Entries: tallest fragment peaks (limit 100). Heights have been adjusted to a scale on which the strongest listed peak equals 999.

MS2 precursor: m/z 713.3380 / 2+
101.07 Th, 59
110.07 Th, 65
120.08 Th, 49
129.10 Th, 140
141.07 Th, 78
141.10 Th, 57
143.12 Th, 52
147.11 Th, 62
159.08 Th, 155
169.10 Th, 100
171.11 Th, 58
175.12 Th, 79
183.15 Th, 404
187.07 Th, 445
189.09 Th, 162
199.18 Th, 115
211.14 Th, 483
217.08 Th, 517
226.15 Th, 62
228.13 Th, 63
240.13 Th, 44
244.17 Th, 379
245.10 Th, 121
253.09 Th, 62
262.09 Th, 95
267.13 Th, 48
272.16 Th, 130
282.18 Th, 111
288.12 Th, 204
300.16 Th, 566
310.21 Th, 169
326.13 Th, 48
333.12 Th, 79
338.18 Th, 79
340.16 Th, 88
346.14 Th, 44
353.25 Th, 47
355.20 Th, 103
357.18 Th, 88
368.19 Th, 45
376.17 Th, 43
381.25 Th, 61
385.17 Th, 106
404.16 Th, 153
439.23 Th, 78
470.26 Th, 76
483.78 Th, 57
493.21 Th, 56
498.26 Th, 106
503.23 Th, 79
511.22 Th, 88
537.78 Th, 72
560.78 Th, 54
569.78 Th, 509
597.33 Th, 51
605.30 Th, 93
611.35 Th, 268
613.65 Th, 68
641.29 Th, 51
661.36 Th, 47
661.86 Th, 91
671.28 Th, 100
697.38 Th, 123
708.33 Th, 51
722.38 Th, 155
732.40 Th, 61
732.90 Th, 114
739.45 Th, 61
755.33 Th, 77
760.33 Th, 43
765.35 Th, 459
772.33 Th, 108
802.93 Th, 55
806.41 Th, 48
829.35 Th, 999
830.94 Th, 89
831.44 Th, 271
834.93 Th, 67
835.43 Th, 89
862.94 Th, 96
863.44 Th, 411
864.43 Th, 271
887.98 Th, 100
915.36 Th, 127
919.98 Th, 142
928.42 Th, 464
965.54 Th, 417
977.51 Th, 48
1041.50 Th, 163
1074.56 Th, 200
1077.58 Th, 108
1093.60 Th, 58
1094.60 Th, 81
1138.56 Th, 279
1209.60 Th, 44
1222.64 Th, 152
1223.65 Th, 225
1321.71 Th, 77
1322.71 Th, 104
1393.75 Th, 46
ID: SEAPLVGTGM[+15.9949]EYR [99%]
Mods: oxidation on M10 | Precursor mass error: +0.6 ppm | Matched intensity: 39% | Bonds covered: 9 of 12 | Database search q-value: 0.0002
Annotation:
y7 829.35
b2 217.08
y10++ 569.78
y8 928.42
y7-CH4SO 765.35
y10 1138.56
y8-CH4SO 864.43
b3 288.12
y10-CH4SO 1074.56
int PLV 310.21
y9 1041.50
a2 189.09
int APL 282.18
y6 772.33
b4 385.17
b5 498.26
y5 671.28
y11++ 605.30
a4 357.18
y1 175.12
y2 338.18
y10-CH4SO++ 537.78
int APLV 381.25
y10-H2O++ 560.78
y6-CH4SO 708.33
b6 597.33
y9-CH4SO 977.51
y11 1209.60
Likely interfering peptide: GEILGGM[+15.9949]AAVEQPEKPAAQPK (3+, m/z 713.04): y1 147.11, b2 187.07, y2 244.17, b3 300.16, b5 470.26, y6 611.35, y7 739.45, y9 965.54, y10 1093.60, y11 1222.64, y12 1321.71

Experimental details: Protease: trypsin. The instrument in this experiment was Orbitrap Exploris 480; ions were fragmented by HCD.